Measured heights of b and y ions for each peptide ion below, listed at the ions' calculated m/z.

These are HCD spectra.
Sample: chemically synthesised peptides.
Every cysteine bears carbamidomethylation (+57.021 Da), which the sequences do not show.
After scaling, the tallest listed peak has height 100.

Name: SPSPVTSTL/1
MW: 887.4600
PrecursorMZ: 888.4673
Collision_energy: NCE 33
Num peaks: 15
132.102 1 y1
185.092 72 b2
233.150 26 y2
272.124 55 b3
320.182 4 y3
369.177 43 b4
421.229 19 y4
468.245 100 b5
520.298 2 y5
569.293 31 b6
617.350 91 y6
656.325 8 b7
704.383 7 y7
757.373 4 b8
801.435 5 y8

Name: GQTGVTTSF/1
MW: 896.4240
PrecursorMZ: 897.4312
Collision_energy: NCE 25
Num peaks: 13
186.087 7 b2
253.118 23 y2
287.135 19 b3
344.156 14 b4
354.166 8 y3
443.225 100 b5
455.214 49 y4
544.273 63 b6
554.282 14 y5
611.304 13 y6
645.320 68 b7
712.351 60 y7
732.352 49 b8

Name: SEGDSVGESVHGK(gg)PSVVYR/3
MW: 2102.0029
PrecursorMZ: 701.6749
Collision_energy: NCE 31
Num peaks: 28
175.119 4 y1
217.082 33 b2
274.103 8 b3
338.182 2 y2
360.706 1 y6++
389.130 7 b4
437.251 3 y3
476.162 4 b5
575.231 1 b6
578.815 24 y9++
623.351 2 y5
628.349 4 y10++
632.252 1 b7
671.865 14 y11++
720.404 32 y6
736.386 9 y12++
764.897 100 y13++
814.431 27 y14++
857.947 40 y15++
915.461 14 y16++
943.971 84 y17++
962.542 4 y7
1008.493 1 y18++
1019.563 24 y8
1156.622 14 y9
1255.691 2 y10
1342.723 1 y11
1528.787 1 y13

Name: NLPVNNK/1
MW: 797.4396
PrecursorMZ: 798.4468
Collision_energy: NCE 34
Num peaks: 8
147.113 7 y1
228.134 9 b2
261.156 14 y2
325.187 9 b3
375.199 32 y3
474.267 5 y4
571.320 100 y5
684.404 6 y6

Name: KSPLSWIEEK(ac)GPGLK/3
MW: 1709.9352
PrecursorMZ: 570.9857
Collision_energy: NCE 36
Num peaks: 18
147.113 12 y1
216.134 5 b2
260.197 8 y2
317.218 7 y3
321.203 7 y6++
350.195 1 b6++
414.271 50 y4
426.271 7 b4
471.293 100 y5
513.303 14 b5
641.398 44 y6
699.382 51 b6
770.441 45 y7
812.466 12 b7
899.483 94 y8
941.509 5 b8
1012.567 14 y9
1070.552 5 b9

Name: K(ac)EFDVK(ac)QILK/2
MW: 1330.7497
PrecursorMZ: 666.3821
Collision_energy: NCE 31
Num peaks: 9
300.155 100 b2
447.224 31 b3
562.251 43 b4
661.319 37 b5
671.445 43 y5
770.513 26 y6
885.540 31 y7
1032.609 81 y8
1161.651 19 y9

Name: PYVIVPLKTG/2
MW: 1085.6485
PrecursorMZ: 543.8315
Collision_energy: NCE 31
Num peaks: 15
177.087 8 y2
261.123 100 b2
305.182 22 y3
360.192 67 b3
418.266 3 y4
473.276 36 b4
506.315 2 b9++
515.319 89 y5
572.344 23 b5
614.387 34 y6
669.397 5 b6
727.471 24 y7
782.481 7 b7
826.540 35 y8
989.603 13 y9

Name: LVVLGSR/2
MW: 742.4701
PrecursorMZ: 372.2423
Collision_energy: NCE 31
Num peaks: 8
175.119 11 y1
213.160 34 b2
262.151 2 y2
312.228 3 b3
319.172 24 y3
432.257 41 y4
531.325 100 y5
630.393 14 y6

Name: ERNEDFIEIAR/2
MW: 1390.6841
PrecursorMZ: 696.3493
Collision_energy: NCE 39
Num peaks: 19
175.119 100 y1
246.156 16 y2
286.151 12 b2
359.240 33 y3
400.194 4 b3
488.283 26 y4
529.237 9 b4
601.367 22 y5
631.828 23 y10++
644.263 67 b5
748.435 64 y6
791.332 46 b6
863.462 25 y7
904.416 24 b7
992.505 18 y8
1033.458 63 b8
1106.548 27 y9
1146.543 9 b9
1217.580 3 b10

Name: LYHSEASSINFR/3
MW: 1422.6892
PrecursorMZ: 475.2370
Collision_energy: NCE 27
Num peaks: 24
175.119 6 y1
218.619 1 y3++
275.161 6 y4++
277.155 1 b2
315.648 3 b5++
318.677 2 y5++
322.187 13 y2
351.166 5 b6++
362.193 2 y6++
394.682 3 b7++
414.214 8 b3
436.230 100 y3
501.246 4 b4
549.314 37 y4
574.278 3 y10++
630.288 10 b5
636.346 36 y5
655.810 3 y11++
701.325 19 b6
723.378 14 y6
788.357 8 b7
794.416 2 y7
875.389 12 b8
1010.490 2 y9

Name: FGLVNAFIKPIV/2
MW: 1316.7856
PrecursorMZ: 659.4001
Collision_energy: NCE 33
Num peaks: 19
118.086 6 y1
205.097 45 b2
231.170 5 y2
318.181 100 b3
328.223 61 y3
417.250 9 b4
456.318 58 y4
531.293 3 b5
544.319 1 b10++
569.402 15 y5
602.330 8 b6
716.471 18 y6
749.398 4 b7
787.508 13 y7
862.482 3 b8
901.551 29 y8
1000.619 12 y9
1113.703 1 y10
1170.724 3 y11

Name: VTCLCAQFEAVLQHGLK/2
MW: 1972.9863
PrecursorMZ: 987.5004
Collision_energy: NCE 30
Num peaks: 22
147.113 18 y1
201.123 18 b2
260.197 7 y2
317.218 35 y3
361.154 72 b3
454.277 97 y4
474.238 36 b4
582.336 43 y5
634.269 8 b5
695.420 68 y6
794.488 26 y7
807.427 4 y14++
833.364 8 b7
865.525 60 y8
887.442 21 y15++
937.966 7 y16++
994.568 64 y9
1141.636 100 y10
1269.695 47 y11
1340.732 72 y12
1500.763 60 y13
1613.847 17 y14

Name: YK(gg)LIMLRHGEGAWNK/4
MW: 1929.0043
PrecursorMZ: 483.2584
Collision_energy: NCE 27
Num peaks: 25
136.074 52 immonium Y
147.113 29 y1
261.156 15 y2
406.208 13 b2
433.552 19 y11+++
447.235 16 y3
452.580 10 b10+++
471.247 6 y12+++
471.587 22 b11+++
508.942 30 y13+++
519.293 27 b3
527.763 13 y9++
575.294 29 y5
584.305 48 y10++
585.334 17 b8++
589.654 23 y14+++
595.307 10 b14+++
632.377 16 b4
649.825 100 y11++
678.366 7 b10++
706.367 39 y12++
706.877 33 b11++
742.396 25 b12++
762.909 25 y13++
763.417 35 b5